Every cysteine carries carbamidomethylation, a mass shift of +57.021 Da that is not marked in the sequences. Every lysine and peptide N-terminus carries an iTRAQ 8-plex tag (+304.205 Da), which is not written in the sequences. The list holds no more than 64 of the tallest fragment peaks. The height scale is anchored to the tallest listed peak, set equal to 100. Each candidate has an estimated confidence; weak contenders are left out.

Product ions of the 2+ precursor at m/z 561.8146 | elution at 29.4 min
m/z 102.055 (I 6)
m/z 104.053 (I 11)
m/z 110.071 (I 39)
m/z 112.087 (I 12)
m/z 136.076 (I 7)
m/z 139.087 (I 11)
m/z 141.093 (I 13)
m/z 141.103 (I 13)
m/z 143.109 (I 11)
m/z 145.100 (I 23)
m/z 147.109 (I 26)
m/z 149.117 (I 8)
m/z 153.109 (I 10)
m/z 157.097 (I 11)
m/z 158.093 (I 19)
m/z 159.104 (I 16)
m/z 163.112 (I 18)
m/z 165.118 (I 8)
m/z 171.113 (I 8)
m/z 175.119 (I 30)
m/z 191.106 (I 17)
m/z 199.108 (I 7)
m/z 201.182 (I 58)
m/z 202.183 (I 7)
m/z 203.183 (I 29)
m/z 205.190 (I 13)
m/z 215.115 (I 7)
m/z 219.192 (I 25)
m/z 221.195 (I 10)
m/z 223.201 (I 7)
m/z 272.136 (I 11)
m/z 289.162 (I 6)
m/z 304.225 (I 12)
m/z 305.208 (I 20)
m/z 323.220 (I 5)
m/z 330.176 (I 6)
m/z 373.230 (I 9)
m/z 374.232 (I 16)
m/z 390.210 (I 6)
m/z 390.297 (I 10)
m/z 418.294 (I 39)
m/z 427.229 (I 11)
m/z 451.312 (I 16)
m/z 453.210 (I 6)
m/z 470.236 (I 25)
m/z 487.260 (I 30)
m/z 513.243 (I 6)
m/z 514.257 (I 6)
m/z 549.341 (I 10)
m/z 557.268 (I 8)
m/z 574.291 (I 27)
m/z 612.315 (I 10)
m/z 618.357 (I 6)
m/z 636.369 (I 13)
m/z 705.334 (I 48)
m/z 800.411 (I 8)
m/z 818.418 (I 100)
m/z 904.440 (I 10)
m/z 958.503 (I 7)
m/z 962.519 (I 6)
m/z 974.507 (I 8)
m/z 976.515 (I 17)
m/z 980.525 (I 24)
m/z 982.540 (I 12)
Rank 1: LMSPTGGR [high]
PTMs: only the fixed ones | Chemical formula: C40[13C]7H83N14[15N]O14S | Bond coverage: 6 of 7 | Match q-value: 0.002 | Precursor neutral mass: 1121.615 Da
Fragment matches:
104.053 → imm M
112.087 → imm R-17
158.093 → y1-17
175.119 → y1
215.115 → y2-17
272.136 → y3-17
289.162 → y3
390.210 → y4
390.297 → a1
418.294 → b1
470.236 → y5-17
487.260 → y5
549.341 → b2
557.268 → y6-17
574.291 → y6
618.357 → b3-18
636.369 → b3
705.334 → y7

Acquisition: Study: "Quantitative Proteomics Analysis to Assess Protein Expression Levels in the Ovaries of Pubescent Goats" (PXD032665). Species: Capra hircus. Sample details: strain: Anhui white goat; material: ovary; itraq mix: prepubertal and pubertal ovaries. Enzymatic digestion was performed using trypsin. Measured on Q Exactive HF.